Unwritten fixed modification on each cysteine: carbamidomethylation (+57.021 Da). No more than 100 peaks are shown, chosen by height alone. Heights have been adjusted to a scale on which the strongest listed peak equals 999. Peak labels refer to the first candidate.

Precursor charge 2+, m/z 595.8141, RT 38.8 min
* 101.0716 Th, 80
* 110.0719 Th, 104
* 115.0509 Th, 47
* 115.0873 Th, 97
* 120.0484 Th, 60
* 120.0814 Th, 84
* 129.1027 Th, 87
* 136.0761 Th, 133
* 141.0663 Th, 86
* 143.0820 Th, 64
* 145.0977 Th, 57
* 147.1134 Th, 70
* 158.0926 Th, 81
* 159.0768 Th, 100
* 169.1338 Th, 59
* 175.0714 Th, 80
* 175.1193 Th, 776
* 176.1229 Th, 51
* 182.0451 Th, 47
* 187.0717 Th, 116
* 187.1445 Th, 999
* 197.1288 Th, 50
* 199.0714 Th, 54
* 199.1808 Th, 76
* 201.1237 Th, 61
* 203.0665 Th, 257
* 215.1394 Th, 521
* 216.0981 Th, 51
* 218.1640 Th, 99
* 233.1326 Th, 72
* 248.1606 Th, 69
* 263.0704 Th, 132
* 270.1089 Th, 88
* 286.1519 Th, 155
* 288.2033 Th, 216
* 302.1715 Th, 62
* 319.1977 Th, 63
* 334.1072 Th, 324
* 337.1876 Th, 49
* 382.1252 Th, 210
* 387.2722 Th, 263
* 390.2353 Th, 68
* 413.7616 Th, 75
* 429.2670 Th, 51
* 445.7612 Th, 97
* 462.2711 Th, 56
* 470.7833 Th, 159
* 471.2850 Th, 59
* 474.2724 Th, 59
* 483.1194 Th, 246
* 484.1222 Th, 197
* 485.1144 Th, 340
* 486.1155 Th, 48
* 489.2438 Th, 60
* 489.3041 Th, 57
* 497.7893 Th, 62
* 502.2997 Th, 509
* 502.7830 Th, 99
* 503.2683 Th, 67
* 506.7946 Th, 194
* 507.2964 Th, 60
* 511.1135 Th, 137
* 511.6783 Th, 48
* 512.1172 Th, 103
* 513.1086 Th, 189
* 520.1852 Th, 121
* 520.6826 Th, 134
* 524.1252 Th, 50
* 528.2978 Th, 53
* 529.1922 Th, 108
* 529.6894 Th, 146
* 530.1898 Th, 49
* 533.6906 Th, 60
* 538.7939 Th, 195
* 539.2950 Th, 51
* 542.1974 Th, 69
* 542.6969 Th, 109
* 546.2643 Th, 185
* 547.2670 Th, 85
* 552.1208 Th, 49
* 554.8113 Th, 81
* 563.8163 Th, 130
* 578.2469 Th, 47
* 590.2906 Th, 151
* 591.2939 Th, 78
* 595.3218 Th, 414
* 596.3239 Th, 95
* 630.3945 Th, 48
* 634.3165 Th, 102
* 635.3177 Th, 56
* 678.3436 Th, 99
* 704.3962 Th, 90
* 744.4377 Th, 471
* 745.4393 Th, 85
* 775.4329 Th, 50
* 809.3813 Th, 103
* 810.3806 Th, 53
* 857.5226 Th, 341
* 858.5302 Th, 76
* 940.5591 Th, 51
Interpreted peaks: 175.1193 (y1), 288.2033 (y2), 387.2722 (y3), 502.2997 (y4), 744.4377 (y5), 857.5226 (y6), 429.2670 (y6^2), 502.7830 (y7^2), 187.0717 (b2), 334.1072 (b3), 158.0926 (y1-NH3), 940.5591 (y7-CH4SO), 470.7833 (y7-CH4SO^2), 270.1089 (b3-CH4SO), 159.0768 (a2), 563.8163 (prec-CH4SO^2), 503.2683 (int(M[+15.9949]LK[+114.0429])), 176.1229 (y1 13C), 471.2850 (y7-CH4SO^2 13C), 745.4393 (y5 13C), 858.5302 (y6 13C)
Putative IDs:
- ADM[+15.9949]LK[+114.0429]DVIR, 99%
Chemical formula: C49H87N15O17S
Calculated mass: 1189.6125 Da
Intensity explained: 31%
Cleavages seen: 7 of 8
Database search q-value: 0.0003
From protein: Melanoma-associated antigen D4 (MAGED4, Q96JG8)
Taxon: Homo sapiens
Order not shown by the fragments: A1-D2
Probable co-eluting peptide: AALAHSEEVTASQVAATK/3 at m/z 595.31, with 143.0820 (b2), 147.1134 (y1), 248.1606 (y2), 319.1977 (y3), 390.2353 (y4), 489.3041 (y5), 704.3962 (y7), 775.4329 (y8), 809.3813 (b8)

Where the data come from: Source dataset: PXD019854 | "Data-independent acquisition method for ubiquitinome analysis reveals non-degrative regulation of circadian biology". The sample was sourced from Homo sapiens. Recorded for this sample: strain: U2OS; material: cells; treatment: MG132 (proteasome inhibitor); dose: 10 µM; time: 4 h; medium: DMEM with 10% fetal bovine serum; extract: diGly (K-ε-GG) antibody enrichment; fraction: pool P2. The proteins underwent trypsin digestion. MS instrument: Q Exactive | fragmentation: HCD.